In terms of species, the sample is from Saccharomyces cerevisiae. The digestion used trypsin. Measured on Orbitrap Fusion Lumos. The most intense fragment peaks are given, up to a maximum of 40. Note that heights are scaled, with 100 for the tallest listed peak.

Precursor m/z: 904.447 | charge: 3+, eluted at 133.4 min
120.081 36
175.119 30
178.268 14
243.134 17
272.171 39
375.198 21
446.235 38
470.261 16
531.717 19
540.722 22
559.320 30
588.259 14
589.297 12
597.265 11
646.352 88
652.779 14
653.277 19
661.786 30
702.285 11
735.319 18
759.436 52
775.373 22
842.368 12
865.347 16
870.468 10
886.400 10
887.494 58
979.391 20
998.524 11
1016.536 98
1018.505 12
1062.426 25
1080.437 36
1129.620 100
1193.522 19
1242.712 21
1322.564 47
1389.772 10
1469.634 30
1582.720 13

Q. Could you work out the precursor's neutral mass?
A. 2710.319 Da [(m/z − 1.00728) × 3].

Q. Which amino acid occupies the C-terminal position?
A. R, arginine.

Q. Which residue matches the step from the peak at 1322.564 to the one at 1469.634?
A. The spacing comes out at 147.070. That corresponds to phenylalanine (F), residue mass 147.068.

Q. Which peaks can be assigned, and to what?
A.
175.119,y1 +R
375.198,y3 +AE
446.235,y4 +A
559.320,y5 +I
646.352,y6 +S
759.436,y7 +L
887.494,y8 +Q
1016.536,y9 +E
1129.620,y10 +I
1242.712,y11 +I
1389.772,y12 +F
702.285,b6
865.347,b7 +Y
979.391,b8 +N
1080.437,b9 +T
540.722,b9++
1193.522,b10 +L
597.265,b10++
1322.564,b11 +E
661.786,b11++
1469.634,b12 +F
735.319,b12++
1582.720,b13 +I
870.468,y8-NH3
998.524,y9-H2O
1062.426,b9-H2O
531.717,b9-H2O++
588.259,b10-H2O++
652.779,b11-H2O++
653.277,b11-NH3++
243.134,internal-LE
120.081,F immonium

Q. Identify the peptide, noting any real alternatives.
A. SQSHFDYNTLEFIIEQLSIAAER
Match probability: 99%

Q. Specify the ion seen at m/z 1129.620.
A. It is y10 at m/z 1129.620: the last 10 residues (IEQLSIAAER), charge 1+.

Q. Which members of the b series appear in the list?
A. b6, b7, b8, b9, b10, b11, b12 and b13.

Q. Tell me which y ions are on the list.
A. y1, y3, y4, y5, y6, y7, y8, y9, y10, y11 and y12.